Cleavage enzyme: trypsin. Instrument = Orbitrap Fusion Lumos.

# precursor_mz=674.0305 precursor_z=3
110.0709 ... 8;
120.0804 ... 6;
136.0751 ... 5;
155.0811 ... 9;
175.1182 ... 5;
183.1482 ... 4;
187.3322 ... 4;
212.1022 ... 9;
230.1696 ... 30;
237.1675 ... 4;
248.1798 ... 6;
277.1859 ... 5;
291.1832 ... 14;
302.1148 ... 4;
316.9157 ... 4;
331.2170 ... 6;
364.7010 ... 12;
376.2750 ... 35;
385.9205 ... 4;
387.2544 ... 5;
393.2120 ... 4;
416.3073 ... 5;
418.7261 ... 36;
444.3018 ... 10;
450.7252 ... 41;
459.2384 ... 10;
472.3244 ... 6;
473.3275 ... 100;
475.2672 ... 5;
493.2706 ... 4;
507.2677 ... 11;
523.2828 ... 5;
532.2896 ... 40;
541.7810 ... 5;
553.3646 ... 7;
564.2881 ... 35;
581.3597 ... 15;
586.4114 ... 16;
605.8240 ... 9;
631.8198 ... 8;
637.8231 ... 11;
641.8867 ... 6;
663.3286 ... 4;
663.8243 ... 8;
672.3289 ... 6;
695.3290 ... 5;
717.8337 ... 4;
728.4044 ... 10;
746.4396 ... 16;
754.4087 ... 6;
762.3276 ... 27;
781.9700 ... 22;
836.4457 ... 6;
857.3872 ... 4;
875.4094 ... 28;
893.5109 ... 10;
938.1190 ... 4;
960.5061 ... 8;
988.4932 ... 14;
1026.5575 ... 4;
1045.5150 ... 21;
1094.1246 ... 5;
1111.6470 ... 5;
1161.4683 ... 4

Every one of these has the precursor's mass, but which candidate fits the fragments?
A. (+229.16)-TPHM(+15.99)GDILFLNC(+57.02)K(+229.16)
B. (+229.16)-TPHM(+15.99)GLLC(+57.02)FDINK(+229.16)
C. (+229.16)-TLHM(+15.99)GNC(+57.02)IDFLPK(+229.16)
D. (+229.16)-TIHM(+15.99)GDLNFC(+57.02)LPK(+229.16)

(D)

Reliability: confident, 99%
Annotated peaks:
y1 376.28
y2 473.33
y2 2+ 237.17
y3 586.41
y4 746.44
y5 893.51
b1 331.22
b2 444.30
b3 581.36
b3 2+ 291.18
b4 2+ 364.70
b5 2+ 393.21
b6 2+ 450.73
b7 2+ 507.27
b8 2+ 564.29
b9 2+ 637.82
b10 2+ 717.83
b6-CH4SO 836.45
a2 416.31
a3 553.36
imm H 110.07
imm F 120.08
whole tag 230.17